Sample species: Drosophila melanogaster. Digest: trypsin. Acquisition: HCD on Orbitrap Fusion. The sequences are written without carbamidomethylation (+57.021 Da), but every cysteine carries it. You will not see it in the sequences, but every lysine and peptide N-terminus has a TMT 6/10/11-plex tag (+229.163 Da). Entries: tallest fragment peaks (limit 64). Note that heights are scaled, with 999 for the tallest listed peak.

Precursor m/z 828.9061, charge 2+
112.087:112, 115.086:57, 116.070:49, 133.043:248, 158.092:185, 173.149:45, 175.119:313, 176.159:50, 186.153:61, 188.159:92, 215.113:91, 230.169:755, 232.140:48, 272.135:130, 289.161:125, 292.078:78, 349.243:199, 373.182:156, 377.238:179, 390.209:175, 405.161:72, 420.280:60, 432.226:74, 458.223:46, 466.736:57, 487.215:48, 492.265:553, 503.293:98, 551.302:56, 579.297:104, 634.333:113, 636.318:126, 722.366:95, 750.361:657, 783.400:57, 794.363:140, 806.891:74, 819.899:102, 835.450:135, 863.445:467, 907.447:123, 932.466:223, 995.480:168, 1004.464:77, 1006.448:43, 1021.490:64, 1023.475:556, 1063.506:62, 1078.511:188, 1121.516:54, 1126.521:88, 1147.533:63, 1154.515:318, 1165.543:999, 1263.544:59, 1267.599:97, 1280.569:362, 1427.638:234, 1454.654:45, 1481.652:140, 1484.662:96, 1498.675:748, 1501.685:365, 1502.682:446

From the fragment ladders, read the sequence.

The precursor at m/z 828.9061, charge 2+, has a neutral mass of 1655.798 Da.

y ions in order from the C-terminus, measured from water plus a proton (19.018):
y1 175.119: +156.101 = R
y2 232.140: +57.021 = G
y3 289.161: +57.021 = G
y4 390.209: +101.048 = T
y5 503.293: +113.084 = L/I
y6 634.333: +131.040 = M
y7 794.363: +160.030 = C(+57.02)
y8 907.447: +113.084 = L/I
y9 1021.490: +114.043 = N
y10 1078.511: +57.021 = G
y11 1165.543: +87.032 = S
y12 1280.569: +115.026 = D
What remains between the final y ion and the whole peptide (MH+)? 376.24 = F with the terminal +229.16

The b series goes from the N-terminus, and its starting value is a proton (1.007):
b1 377.238: +376.231 = F with the terminal +229.16
b2 492.265: +115.027 = D
b3 579.297: +87.032 = S
b4 636.318: +57.021 = G
b5 750.361: +114.043 = N
b6 863.445: +113.084 = L/I
b7 1023.475: +160.030 = C(+57.02)
b8 1154.515: +131.040 = M
b9 1267.599: +113.084 = L/I

For the matched peptide, FDSGNLCMITGGR, the calculated mass is 1655.796 Da. Telling L from I takes more than these masses.

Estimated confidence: 99%
Annotated peaks:
mz,ion
175.119,y1
232.140,y2
289.161,y3
390.209,y4
503.293,y5
634.333,y6
794.363,y7
907.447,y8
1021.490,y9
1078.511,y10
1165.543,y11
1280.569,y12
377.238,b1
492.265,b2
579.297,b3
636.318,b4
750.361,b5
863.445,b6
1023.475,b7
1154.515,b8
1267.599,b9
158.092,y1-17
215.113,y2-17
272.135,y3-17
373.182,y4-17
1004.464,y9-17
1147.533,y11-18
1263.544,y12-17
1006.448,b7-17
349.243,a1
551.302,a3
722.366,a5
835.450,a6
995.480,a7
1126.521,a8
819.899,precursor-18^2+
292.078,internal-CM
405.161,internal-LCM
112.087,imm. R-17
133.043,imm. C(cam)
230.169,whole tag